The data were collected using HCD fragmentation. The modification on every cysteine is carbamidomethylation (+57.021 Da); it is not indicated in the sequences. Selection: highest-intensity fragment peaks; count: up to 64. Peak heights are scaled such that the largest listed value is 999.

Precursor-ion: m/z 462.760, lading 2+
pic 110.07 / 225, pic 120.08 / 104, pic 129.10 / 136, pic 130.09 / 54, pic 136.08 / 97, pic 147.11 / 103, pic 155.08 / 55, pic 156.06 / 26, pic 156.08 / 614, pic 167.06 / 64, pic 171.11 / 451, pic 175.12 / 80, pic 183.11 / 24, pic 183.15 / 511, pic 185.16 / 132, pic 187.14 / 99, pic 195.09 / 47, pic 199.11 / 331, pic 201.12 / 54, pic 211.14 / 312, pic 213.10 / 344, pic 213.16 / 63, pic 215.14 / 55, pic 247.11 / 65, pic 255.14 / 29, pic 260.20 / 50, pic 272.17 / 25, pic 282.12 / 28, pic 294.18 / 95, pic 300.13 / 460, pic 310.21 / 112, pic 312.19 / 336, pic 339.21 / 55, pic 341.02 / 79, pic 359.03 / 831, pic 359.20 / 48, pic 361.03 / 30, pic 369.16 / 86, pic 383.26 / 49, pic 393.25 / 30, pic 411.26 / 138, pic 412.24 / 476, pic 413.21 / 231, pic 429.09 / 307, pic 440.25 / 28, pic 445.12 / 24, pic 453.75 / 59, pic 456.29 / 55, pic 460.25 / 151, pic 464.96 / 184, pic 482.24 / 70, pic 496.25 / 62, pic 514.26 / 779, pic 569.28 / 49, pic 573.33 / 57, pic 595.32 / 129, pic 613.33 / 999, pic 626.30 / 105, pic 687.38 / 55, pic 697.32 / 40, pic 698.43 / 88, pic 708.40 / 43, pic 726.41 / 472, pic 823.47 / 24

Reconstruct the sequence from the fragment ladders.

Precursor record: m/z 462.760 | charge 2+ | neutral mass 923.505 Da.

In the y series, reading runs from the C-terminus and begins at water plus a proton (19.018):
y1 156.08: +137.06 = H
y2 213.10: +57.02 = G
y3 300.13: +87.03 = S
y4 413.21: +113.08 = L/I
y5 514.26: +101.05 = T
y6 613.33: +99.07 = V
y7 726.41: +113.08 = L/I
y8 823.47: +97.06 = P
Taking the last y ion from MH+ leaves 101.04 = T

b series from the N-terminal end, starting value H+ (1.007):
b2 199.11: +198.10 = perhaps P + T (order unknown)
b3 312.19: +113.08 = L/I
b4 411.26: +99.07 = V

Match: TPIVTLSGH, calculated mass 923.508 Da. The masses do not tell L from I, so that choice is not read from the ladders.

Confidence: near certain, 99%
Ion assignments:
110.07	imm. H
156.08	y1
171.11	a2
183.11	int. VT-H2O
183.15	int. PI-CO
185.16	int. IV-CO
187.14	int. TL-CO
195.09	y2-H2O
199.11	b2
201.12	int. VT
211.14	int. PI
213.10	y2
213.16	int. IV
215.14	int. TL
282.12	y3-H2O
294.18	b3-H2O
300.13	y3
310.21	int. PIV
312.19	b3
383.26	a4
393.25	b4-H2O
411.26	b4
412.24	y8^2
413.21	y4
453.75	parent-H2O^2
496.25	y5-H2O
514.26	y5
595.32	y6-H2O
613.33	y6
708.40	y7-H2O
726.41	y7
823.47	y8